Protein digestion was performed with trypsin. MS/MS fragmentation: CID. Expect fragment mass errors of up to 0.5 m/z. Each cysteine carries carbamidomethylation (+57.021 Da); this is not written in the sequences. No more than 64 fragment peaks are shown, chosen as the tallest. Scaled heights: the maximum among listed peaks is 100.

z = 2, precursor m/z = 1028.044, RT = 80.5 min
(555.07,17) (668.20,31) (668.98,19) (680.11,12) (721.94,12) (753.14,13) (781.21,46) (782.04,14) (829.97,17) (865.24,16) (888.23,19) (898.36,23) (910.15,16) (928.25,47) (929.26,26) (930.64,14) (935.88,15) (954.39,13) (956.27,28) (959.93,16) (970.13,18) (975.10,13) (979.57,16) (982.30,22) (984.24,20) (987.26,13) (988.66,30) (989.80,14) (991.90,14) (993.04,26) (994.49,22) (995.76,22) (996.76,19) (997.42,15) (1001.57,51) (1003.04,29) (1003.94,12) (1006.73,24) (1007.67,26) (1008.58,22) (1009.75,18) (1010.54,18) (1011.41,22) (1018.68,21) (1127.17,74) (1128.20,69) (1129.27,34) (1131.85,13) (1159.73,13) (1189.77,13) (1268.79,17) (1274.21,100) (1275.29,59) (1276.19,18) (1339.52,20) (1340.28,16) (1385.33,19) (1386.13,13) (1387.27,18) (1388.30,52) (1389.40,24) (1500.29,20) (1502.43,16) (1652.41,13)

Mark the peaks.
b6 555.07; b7 668.20; a8 753.14; b8 781.21; b8 13C 782.04; y8 888.23; b9-H2O 910.15; b9 928.25; b9 13C 929.26; y18²⁺ 935.88; precursor-H2O²⁺ 1018.68; y11 1127.17; y12 1274.21; y12 13C 1275.29; b14 1339.52

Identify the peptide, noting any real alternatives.
SPEGIAIIFPAAGDEAIDLR
Est. probability: 99%

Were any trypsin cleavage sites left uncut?
It has none.

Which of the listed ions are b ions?
b6, b7, b8, b9 and b14.